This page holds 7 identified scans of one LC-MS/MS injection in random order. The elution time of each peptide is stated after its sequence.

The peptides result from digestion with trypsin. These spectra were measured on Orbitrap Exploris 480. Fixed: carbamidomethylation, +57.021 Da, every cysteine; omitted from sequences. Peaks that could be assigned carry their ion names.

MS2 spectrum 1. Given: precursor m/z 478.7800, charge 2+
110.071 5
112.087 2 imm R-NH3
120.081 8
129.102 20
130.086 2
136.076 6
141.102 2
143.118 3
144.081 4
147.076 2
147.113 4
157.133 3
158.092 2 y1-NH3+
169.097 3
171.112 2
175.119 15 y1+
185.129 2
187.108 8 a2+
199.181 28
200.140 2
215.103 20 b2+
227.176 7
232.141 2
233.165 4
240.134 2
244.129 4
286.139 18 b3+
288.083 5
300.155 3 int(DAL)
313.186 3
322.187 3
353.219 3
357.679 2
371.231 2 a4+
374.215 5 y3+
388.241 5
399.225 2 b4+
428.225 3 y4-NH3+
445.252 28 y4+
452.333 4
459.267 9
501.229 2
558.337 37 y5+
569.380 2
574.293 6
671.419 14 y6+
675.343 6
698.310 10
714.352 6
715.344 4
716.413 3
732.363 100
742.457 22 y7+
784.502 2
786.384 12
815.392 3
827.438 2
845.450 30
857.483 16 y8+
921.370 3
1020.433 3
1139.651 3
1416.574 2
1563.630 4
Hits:
#1 VDALIAAQR (secure)
Retention time: 48.8 min

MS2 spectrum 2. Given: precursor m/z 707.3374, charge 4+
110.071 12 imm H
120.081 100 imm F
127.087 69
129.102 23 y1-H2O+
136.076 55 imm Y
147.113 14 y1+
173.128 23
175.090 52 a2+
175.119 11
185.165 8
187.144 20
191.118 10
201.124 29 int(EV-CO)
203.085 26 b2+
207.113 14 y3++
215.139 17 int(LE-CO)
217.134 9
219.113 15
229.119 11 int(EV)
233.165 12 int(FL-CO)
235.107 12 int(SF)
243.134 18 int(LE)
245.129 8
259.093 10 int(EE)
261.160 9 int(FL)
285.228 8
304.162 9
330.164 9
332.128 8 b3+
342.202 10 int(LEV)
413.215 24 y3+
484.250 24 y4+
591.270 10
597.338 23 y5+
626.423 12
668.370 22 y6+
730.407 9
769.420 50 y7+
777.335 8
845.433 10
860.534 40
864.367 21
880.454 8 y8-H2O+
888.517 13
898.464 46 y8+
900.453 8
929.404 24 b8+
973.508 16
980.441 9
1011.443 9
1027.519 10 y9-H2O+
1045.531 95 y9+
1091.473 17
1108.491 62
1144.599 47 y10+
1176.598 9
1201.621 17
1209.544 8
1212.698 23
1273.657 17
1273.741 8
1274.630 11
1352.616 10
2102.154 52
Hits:
#1 AMEEPKNEYNSFLEVFETALAHEK (secure)
Retention time: 73.7 min

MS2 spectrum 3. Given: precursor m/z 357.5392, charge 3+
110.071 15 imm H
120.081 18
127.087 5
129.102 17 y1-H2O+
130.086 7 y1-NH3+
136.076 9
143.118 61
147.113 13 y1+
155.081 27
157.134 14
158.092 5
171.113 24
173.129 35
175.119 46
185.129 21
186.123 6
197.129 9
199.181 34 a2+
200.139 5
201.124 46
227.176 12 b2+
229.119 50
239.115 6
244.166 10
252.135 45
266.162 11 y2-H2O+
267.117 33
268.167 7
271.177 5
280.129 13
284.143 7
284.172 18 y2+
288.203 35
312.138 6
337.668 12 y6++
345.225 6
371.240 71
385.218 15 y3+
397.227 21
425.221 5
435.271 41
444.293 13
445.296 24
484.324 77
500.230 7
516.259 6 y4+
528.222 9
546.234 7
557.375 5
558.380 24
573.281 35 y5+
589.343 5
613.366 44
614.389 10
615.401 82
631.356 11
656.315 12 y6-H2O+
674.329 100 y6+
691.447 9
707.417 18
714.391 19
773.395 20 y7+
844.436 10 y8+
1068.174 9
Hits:
#1 LLAVTGMTHK (secure)
Retention time: 48.3 min

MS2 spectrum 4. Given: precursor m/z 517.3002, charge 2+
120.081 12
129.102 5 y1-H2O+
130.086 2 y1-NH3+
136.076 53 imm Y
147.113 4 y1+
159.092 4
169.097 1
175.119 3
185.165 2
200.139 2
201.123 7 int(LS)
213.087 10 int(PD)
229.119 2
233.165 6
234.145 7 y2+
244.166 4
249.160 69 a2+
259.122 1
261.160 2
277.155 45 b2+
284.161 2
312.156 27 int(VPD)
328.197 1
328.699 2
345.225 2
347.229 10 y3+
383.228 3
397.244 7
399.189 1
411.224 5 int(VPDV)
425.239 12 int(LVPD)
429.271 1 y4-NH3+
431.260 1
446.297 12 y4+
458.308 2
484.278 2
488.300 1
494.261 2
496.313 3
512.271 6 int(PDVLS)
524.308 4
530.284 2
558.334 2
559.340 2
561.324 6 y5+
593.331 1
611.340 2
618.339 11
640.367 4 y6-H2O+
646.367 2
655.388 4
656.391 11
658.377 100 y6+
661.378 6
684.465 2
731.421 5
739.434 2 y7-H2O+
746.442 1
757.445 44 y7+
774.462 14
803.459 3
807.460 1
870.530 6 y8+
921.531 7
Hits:
#1 YLVPDVLSK (secure)
Retention time: 61.4 min

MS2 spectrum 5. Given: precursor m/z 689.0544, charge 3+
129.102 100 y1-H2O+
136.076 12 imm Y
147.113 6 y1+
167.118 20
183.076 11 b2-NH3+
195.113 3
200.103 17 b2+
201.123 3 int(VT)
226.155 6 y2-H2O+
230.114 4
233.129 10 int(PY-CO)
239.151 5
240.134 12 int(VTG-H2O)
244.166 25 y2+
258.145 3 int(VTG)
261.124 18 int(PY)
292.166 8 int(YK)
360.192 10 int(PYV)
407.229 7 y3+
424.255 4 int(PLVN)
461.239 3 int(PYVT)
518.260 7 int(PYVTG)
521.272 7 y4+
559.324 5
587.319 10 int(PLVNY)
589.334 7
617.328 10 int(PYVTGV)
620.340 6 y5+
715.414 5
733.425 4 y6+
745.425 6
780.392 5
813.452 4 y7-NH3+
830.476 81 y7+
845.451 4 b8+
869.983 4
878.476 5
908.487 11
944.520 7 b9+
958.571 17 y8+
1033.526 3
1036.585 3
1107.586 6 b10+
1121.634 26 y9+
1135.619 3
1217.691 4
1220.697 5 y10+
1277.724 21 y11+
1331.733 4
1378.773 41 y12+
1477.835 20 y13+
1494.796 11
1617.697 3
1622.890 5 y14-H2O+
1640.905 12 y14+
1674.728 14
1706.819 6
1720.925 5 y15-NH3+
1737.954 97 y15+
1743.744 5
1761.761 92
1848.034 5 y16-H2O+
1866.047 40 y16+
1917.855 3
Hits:
#1 AQKPYVTGVYKPLVNYPK (secure)
Retention time: 53.5 min

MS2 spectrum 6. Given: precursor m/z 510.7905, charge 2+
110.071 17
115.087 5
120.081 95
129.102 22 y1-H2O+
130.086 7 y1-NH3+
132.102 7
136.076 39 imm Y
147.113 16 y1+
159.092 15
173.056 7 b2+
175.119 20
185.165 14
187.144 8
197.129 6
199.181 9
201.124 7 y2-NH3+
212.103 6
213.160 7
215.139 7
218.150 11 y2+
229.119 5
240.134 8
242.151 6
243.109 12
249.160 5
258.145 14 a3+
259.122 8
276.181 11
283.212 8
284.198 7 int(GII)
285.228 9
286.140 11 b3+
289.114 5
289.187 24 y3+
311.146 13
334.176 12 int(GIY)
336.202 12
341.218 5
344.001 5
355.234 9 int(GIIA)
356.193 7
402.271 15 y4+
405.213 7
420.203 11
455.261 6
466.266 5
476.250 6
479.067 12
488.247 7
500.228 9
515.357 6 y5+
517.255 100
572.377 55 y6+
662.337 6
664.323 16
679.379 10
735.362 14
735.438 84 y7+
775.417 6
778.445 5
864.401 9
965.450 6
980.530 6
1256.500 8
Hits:
#1 N[+0.9840]GIYGIIAAK (secure)
Retention time: 63.8 min

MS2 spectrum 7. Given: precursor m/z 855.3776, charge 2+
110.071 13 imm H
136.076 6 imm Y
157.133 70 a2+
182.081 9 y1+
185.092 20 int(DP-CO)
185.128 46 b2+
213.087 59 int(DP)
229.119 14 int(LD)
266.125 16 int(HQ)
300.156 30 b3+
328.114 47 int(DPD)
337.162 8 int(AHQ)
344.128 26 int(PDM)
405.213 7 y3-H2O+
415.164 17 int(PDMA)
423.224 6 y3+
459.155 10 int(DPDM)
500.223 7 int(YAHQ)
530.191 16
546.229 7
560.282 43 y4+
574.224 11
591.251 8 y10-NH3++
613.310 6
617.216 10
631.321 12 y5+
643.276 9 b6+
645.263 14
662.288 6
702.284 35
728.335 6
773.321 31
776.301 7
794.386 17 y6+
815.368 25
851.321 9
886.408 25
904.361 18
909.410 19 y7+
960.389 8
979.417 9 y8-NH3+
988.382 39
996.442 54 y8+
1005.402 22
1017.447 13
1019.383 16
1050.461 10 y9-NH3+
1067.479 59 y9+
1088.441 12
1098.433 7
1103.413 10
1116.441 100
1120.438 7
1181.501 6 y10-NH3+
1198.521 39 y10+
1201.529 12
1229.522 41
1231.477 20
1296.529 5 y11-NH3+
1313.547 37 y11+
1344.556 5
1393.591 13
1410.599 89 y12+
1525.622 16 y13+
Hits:
#1 ALDPDMASDYAHQLY (secure)
Retention time: 62.5 min